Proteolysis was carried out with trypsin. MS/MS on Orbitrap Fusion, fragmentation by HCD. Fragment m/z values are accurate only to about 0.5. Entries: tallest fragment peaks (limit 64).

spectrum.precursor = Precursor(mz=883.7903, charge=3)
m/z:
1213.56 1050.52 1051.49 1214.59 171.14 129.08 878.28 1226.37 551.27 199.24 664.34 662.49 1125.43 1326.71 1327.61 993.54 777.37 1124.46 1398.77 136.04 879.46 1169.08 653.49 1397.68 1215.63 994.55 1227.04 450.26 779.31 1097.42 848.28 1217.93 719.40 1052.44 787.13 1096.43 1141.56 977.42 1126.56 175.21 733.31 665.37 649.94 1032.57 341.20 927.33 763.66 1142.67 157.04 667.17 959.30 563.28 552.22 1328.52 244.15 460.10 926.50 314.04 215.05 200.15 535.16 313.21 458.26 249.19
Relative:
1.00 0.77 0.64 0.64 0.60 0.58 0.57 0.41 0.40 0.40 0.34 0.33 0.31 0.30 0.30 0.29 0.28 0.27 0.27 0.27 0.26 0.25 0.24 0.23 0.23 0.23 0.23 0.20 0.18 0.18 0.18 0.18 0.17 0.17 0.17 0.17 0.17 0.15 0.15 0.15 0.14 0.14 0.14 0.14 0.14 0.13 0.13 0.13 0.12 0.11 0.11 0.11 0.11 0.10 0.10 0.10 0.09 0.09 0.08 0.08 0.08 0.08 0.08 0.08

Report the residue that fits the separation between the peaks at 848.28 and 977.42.
For a gap of 129.14, the match is glutamate (E), with residue mass 129.04.

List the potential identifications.
VVDGSKFDEFKALYGDTLITGFAR
Estimated confidence: 99%
Alternative assignments: n/a

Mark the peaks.
175.21 [y(1)], 450.26 [y(4)], 551.27 [y(5)], 664.34 [y(6)], 777.37 [y(7)], 993.54 [y(9)], 1050.52 [y(10)], 1213.56 [y(11)], 1326.71 [y(12)], 1397.68 [y(13)], 763.66 [y(14)^2+], 1169.08 [y(21)^2+], 1226.37 [y(22)^2+], 199.24 [b(2)], 314.04 [b(3)], 458.26 [b(5)], 733.31 [b(7)], 848.28 [b(8)], 977.42 [b(9)], 1124.46 [b(10)], 662.49 [b(12)^2+], 157.04 [y(1)-H2O], 653.49 [b(12)-H2O^2+], 171.14 [a(2)], 1032.57 [y(18)^2+ or y(10)-H2O], 1096.43 [y(19)^2+ or a(10)], 136.04 [immonium Y], 552.22 [y(5) M+1], 665.37 [y(6) M+1], 994.55 [y(9) M+1], 1051.49 [y(10) M+1], 1214.59 [y(11) M+1], 1327.61 [y(12) M+1]

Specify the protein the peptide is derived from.
Methylcrotonoyl-CoA carboxylase beta chain, mitochondrial (mccc2.S, A2VD97), residues 337 to 360; the same sequence is also encoded elsewhere (other genes: 2).

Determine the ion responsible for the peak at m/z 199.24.
For m/z 199.24, the assignment is b(2): the first 2 residues (VV), charge 1+.

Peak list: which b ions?
b2, b3, b5, b7, b8, b9, b10 and b12.

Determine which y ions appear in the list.
y1, y4, y5, y6, y7, y9, y10, y11, y12, y13, y14, y21 and y22.